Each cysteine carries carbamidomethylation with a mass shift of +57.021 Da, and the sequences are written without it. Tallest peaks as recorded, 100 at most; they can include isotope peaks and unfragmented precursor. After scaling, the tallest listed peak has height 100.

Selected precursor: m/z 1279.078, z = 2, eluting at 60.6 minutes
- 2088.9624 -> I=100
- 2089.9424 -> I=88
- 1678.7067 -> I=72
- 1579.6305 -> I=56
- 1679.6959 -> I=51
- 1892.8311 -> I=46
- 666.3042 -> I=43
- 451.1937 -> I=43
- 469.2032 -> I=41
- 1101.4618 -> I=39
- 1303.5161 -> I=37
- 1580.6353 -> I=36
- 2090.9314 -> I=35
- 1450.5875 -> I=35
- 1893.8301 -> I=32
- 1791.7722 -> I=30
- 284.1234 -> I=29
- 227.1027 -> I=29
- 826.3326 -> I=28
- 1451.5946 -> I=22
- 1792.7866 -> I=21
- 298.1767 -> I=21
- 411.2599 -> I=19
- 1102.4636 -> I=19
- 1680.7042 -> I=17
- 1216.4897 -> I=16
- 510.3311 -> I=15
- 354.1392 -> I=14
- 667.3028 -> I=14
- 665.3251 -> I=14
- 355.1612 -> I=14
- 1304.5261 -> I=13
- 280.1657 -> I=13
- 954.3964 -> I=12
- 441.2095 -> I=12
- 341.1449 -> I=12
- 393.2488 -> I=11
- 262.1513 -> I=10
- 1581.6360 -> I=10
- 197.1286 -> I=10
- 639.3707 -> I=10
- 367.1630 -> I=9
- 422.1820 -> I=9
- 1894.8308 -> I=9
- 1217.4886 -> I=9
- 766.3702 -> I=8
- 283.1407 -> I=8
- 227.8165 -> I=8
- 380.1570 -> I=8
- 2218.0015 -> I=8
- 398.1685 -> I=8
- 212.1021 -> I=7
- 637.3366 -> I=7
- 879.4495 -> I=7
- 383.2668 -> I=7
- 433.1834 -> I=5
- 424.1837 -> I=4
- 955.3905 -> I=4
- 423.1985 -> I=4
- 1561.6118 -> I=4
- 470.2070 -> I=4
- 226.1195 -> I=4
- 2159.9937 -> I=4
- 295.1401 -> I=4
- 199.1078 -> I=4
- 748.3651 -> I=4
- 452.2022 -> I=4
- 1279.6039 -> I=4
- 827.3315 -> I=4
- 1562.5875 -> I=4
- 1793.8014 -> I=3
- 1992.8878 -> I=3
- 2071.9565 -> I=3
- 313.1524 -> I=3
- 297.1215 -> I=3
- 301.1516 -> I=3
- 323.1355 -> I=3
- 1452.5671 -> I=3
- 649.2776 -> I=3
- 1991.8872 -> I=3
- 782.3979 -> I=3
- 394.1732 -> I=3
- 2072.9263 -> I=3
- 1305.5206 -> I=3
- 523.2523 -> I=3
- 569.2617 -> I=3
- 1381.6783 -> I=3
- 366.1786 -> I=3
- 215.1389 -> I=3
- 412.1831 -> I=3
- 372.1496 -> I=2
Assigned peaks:
262.1513: y2 +SR
422.1820: y3 +C
666.3042: y5 +PF
826.3326: y6 +C
954.3964: y7 +Q
1101.4618: y8 +F
1216.4897: y9 +D
1303.5161: y10 +S
1450.5875: y11 +F
1579.6305: y12 +E
1678.7067: y13 +V
1791.7722: y14 +I
1892.8311: y15 +T
1991.8872: y16 +V
2088.9624: y17 +P
2159.9937: y18 +A
212.1021: b3 +GGP
341.1449: b4 +E
398.1685: b5 +G
469.2032: b6 +A
665.3251: b8 +PV
766.3702: b9 +T
879.4495: b10 +I
649.2776: y5-NH3
1561.6118: y12-H2O
1562.5875: y12-NH3
323.1355: b4-H2O
380.1570: b5-H2O
451.1937: b6-H2O
748.3651: b9-H2O
313.1524: a4
441.2095: a6
197.1286: PV internal
199.1078: PE-CO internal
215.1389: TI internal
226.1195: GAP internal
227.1027: PE internal
280.1657: PVT-H2O internal
284.1234: GPE internal
298.1767: PVT internal
355.1612: PEGA internal
411.2599: PVTI internal
510.3311: PVTIV internal
639.3707: PVTIVE internal
470.2070: b6 13C
667.3028: y5 13C
827.3315: y6 13C
1102.4636: y8 13C
1217.4886: y9 13C
1304.5261: y10 13C
1305.5206: y10 13C2
1451.5946: y11 13C
1580.6353: y12 13C
1581.6360: y12 13C2
1679.6959: y13 13C
1680.7042: y13 13C2
1792.7866: y14 13C
1793.8014: y14 13C2
1893.8301: y15 13C
1894.8308: y15 13C2
1992.8878: y16 13C
Candidates:
* GGPEGAPVTIVEFSDFQCPFCSR 0.99
Elemental formula: C112H165N29O36S2
Monoisotopic mass: 2556.1413 Da
Backbone bonds with an ion: 18 of 22
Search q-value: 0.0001
Source protein: Lipoprotein (MXAN_4966, Q1D2K1)
Position in protein: 199-221
Precursor neutral mass: 2556.141 Da
Residues the ladder does not order: G1-P3, P19-F20, S22-R23

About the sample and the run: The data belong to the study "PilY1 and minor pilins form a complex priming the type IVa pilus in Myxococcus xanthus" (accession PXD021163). The sample originates from Myxococcus xanthus DK 1622. Experimental condition: strain: DK1622 derivative. The digest was prepared with trypsin. Measured on Q Exactive.